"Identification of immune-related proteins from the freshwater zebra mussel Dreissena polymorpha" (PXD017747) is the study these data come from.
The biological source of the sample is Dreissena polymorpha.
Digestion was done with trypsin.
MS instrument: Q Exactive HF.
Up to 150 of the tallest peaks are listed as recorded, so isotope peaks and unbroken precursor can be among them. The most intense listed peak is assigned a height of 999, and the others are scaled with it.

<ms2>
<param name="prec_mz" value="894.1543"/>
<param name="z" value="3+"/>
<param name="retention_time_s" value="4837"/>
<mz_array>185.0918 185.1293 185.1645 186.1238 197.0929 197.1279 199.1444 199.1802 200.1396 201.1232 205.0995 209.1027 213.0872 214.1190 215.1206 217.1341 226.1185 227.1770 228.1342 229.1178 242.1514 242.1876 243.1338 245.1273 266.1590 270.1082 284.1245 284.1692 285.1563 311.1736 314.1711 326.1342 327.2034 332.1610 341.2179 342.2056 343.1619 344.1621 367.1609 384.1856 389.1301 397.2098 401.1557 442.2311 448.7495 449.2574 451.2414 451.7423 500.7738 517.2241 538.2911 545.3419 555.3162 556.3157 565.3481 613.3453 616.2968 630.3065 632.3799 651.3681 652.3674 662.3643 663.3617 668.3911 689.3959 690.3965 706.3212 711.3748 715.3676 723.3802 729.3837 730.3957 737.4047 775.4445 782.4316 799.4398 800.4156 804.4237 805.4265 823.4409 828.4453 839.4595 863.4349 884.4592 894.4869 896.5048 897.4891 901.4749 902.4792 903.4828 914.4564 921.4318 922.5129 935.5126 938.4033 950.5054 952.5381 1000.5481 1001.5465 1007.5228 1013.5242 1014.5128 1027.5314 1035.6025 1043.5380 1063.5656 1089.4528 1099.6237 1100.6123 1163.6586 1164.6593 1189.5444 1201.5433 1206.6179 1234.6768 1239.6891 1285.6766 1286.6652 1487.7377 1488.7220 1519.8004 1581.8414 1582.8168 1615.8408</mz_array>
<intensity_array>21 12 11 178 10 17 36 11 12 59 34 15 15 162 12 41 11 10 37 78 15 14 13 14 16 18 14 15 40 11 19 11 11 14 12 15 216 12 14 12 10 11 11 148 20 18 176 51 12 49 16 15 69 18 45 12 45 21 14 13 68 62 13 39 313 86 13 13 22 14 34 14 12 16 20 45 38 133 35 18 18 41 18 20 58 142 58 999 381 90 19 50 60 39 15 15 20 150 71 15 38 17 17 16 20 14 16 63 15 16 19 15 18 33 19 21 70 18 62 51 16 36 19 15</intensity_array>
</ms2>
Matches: {"NVEVLLNGILKSDGEVVPDGSSVLAR": "99%"}
Modified residues: none
Monoisotopic mass: 2679.4443 Da
Explained intensity: 71%
Species: Dreissena polymorpha
What each peak is: 185.0918 = int. PD-CO | 185.1293 = int. LA | 186.1238 = a2 | 197.0929 = b2-NH3 | 197.1279 = int. VP | 199.1444 = int. VV | 199.1802 = int. LL-CO | 200.1396 = int. LN-CO | 201.1232 = int. VE-CO | 213.0872 = int. PD | 214.1190 = b2 | 215.1206 = b2 isotope | 227.1770 = int. LL | 228.1342 = int. LN | 229.1178 = int. VE | 242.1876 = int. LK | 270.1082 = int. PDG | 285.1563 = int. LNG | 326.1342 = b3-NH3 | 341.2179 = int. LLN | 342.2056 = int. EVL | 343.1619 = b3 | 344.1621 = b3 isotope | 389.1301 = int. SDGE | 442.2311 = b4 | 451.2414 = y9++ | 451.7423 = y9++ isotope | 500.7738 = y10++ | 538.2911 = b5-NH3 | 545.3419 = y5 | 555.3162 = b5 | 556.3157 = b5 isotope | 632.3799 = y6 | 651.3681 = b6-NH3 | 668.3911 = b6 | 689.3959 = y7 | 690.3965 = y7 isotope | 782.4316 = b7 | 804.4237 = y8 | 805.4265 = y8 isotope | 839.4595 = b8 | 884.4592 = y9-NH3 | 901.4749 = y9 | 902.4792 = y9 isotope | 903.4828 = y9 2nd isotope | 935.5126 = b9-NH3 | 952.5381 = b9 | 1000.5481 = y10 | 1001.5465 = y10 isotope | 1063.5656 = y21++ | 1099.6237 = y11 | 1285.6766 = y13 | 1487.7377 = y15 | 1581.8414 = b15 | 1615.8408 = y16